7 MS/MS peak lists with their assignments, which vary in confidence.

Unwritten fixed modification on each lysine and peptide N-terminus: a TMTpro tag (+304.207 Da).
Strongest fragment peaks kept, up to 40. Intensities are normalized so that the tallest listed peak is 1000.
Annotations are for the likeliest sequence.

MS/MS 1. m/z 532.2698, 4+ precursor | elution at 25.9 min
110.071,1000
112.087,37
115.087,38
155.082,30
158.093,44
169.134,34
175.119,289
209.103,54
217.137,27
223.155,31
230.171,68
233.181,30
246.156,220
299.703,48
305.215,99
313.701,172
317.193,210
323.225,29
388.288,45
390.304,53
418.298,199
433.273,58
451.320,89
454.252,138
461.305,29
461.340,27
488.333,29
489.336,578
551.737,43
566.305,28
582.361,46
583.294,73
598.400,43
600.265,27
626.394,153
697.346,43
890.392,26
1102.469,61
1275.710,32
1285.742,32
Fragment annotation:
Imm-H	110.071
Imm-R-17	112.087
int. GP	155.082
y1-17	158.093
y1	175.119
int. AH	209.103
y2	246.156
cleaved tag	305.215
b3^2+	313.701
y3	317.193
a1	390.304
b1	418.298
y4	454.252
a2	461.340
b2	489.336
y9^2+	551.737
y5	583.294
a3	598.400
y10^2+	600.265
b3	626.394
y7	890.392
y9	1102.469
Best match: IAHIMGPPDRC[Trioxidation]EHAAR (confidence 85%) / something else (confidence 15%)
Explained intensity: 83%
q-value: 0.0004
Source protein: Far upstream element-binding protein 2 (KHSRP, Q92945)
Residues: 369-384
Organism: Homo sapiens
Residues the ladder does not order: I4-G6, P8-D9, R10-C11

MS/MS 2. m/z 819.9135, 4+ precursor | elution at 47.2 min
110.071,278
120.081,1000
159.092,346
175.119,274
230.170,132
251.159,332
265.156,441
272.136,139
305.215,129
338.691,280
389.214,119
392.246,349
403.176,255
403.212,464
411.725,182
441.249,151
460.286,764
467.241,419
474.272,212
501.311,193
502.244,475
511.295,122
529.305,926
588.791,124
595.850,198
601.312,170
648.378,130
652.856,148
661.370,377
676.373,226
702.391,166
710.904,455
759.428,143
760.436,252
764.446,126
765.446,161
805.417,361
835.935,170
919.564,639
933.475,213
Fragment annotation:
Imm-H	110.071
Imm-F	120.081
Imm-W	159.092
y1	175.119
b2^2+	265.156
int. RD	272.136
cleaved tag	305.215
b3^2+	338.691
b1	392.246
b4^2+	403.212
y5^2+	460.286
b5^2+	467.241
a2	501.311
b2-18	511.295
b2	529.305
b7^2+	588.791
y7^2+	595.850
a3	648.378
b3	676.373
y10-18^2+	759.428
b4	805.417
y11^2+	835.935
y5	919.564
b5	933.475
Best match: SHFEQWGTLTDC[Dioxidation]VVM[Oxidation]RDPNTKR (confidence 35%) / something else (confidence 65%)

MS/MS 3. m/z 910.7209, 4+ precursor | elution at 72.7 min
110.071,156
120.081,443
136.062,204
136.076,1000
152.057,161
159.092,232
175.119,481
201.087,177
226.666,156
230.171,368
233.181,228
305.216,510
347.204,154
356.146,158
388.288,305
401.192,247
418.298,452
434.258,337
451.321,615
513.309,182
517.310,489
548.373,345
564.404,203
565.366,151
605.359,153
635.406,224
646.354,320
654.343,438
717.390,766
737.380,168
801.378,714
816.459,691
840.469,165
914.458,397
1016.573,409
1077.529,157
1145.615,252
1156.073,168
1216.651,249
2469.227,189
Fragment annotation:
Imm-Y	136.076
y1	175.119
int. AE	201.087
cleaved tag	305.216
y3	347.204
b1	434.258
y5	517.310
int. GKD	605.359
y6	646.354
b3	654.343
y7	717.390
b4-64	737.380
b4	801.378
y8	816.459
b9^2+	840.469
b5	914.458
y10	1016.573
b6	1077.529
y11	1145.615
b15^2+	1156.073
y12	1216.651
Best match: EYGM[Oxidation]IYLGKDTN[Deamidated]GENIAESLVAEGLATR (confidence 75%) / EYGM[Oxidation]IYLGKDTNGEN[Deamidated]IAESLVAEGLATR (confidence 15%)
Source protein: Staphylococcal nuclease domain-containing protein 1 (SND1, Q7KZF4)
Residues: 108-135
Organism: Homo sapiens

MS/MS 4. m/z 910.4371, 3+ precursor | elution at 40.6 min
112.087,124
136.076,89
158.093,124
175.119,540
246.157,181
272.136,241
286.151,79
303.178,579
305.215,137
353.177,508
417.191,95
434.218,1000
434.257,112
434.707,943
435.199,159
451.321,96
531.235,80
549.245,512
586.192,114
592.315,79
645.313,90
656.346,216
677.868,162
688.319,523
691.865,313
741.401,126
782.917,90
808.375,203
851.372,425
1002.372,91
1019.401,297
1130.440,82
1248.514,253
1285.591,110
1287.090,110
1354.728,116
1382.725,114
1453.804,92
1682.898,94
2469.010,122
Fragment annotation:
Imm-R-17	112.087
Imm-Y	136.076
y1-17	158.093
y1	175.119
y2	246.157
int. RD	272.136
y3-17	286.151
y3	303.178
cleaved tag	305.215
y6^2+	353.177
y4-17	417.191
y4	434.218
b1	434.257
y7^2+	434.707
int. YRD	435.199
y5-18	531.235
y5	549.245
int. C[Trioxidation]YRD	586.192
b7^2+	592.315
b9^2+	656.346
y6-17	688.319
b10^2+	691.865
b11^2+	741.401
b12-18^2+	782.917
y8-17	1002.372
y8	1019.401
y9-17	1130.440
y10	1248.514
a10	1354.728
b10	1382.725
Best match: EYRDLTTAGAVTQC[Trioxidation]YRDMGAR (confidence 90%)
Explained intensity: 84%
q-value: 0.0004
Source protein: Large ribosomal subunit protein eL20 (RPL18A, Q02543)
Residues: 96-116
Organism: Homo sapiens
Residues the ladder does not order: Y2-T7, A8-G9, T12-Q13

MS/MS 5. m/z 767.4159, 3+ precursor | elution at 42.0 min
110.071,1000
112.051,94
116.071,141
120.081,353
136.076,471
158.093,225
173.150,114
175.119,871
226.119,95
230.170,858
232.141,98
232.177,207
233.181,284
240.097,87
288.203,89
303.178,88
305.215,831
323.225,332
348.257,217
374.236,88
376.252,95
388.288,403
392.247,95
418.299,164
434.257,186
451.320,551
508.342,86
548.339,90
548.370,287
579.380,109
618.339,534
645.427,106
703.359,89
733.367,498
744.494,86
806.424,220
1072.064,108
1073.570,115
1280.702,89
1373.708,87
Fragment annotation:
y1-17	158.093
y1	175.119
y2	303.178
cleaved tag	305.215
b1	434.257
y5	618.339
y6	733.367
b5	806.424
y8	1280.702
Best match: ETGVDLTKDN[Deamidated]MALQR (confidence 99%)
Explained intensity: 34%
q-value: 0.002
Source protein: Stress-70 protein, mitochondrial (HSPA9, P38646)
Residues: 293-307
Organism: Homo sapiens
Residues the ladder does not order: T2-D5, L6-T7, K8-D9, M11-L13

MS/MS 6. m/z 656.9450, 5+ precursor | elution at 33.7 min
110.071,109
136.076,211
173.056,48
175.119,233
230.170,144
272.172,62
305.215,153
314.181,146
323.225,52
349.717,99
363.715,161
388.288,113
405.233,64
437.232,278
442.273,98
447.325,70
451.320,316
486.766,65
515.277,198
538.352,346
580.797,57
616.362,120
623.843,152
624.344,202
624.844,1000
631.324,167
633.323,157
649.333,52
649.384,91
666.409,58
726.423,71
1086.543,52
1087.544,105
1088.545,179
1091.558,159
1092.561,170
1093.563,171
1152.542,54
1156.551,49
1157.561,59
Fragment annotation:
Imm-H	110.071
Imm-Y	136.076
cleaved tag	305.215
b3^2+	314.181
b4^2+	363.715
b5^2+	437.232
b1	442.273
y1	451.320
b6^2+	486.766
b7^2+	515.277
y2	538.352
b8^2+	580.797
y3-17	649.384
y3	666.409
b4	726.423
Best match: HQGVM[Oxidation]VGMGQKDSYVGDEAQSK with an M+1 precursor (confidence 90%)
Explained intensity: 39%
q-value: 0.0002
Residues the ladder does not order: Q2-G3, G9-A19

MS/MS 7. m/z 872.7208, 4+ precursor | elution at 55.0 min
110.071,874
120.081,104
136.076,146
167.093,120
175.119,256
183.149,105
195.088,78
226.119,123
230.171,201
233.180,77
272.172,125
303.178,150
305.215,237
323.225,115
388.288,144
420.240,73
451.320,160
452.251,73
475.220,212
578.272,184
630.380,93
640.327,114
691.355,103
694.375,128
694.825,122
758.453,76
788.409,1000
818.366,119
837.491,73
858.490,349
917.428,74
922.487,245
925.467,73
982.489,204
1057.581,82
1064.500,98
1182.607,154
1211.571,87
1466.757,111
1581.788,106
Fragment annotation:
Imm-H	110.071
int. GH-28	167.093
y1	175.119
int. GH	195.088
int. PQ	226.119
y3	303.178
cleaved tag	305.215
b1	452.251
y6	578.272
b3-64	630.380
y7	691.355
b3	694.375
y8	788.409
b5-64	858.490
b5	922.487
y9	925.467
y10	982.489
y12	1182.607
y16	1466.757
y17	1581.788
Best match: M[Oxidation]LEIDPQKVNIN[Deamidated]GGAVSLGHPIGMSGAR with an M+1 precursor (confidence 85%) / something else (confidence 15%)
Explained intensity: 67%
Source protein: Acetyl-CoA acetyltransferase, mitochondrial (ACAT1, P24752)
Residues: 366-393
Organism: Homo sapiens
Residues the ladder does not order: L2-E3, I4-D5, P6-I11, G13-V16, S17-L18, G23-S25, G26-A27

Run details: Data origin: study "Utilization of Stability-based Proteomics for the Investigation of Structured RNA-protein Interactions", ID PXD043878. Sample origin: Homo sapiens. Sample details: strain: LNCaP; material: nuclear lysate. Proteins were proteolysed with trypsin. Acquisition: HCD on Orbitrap Exploris 480.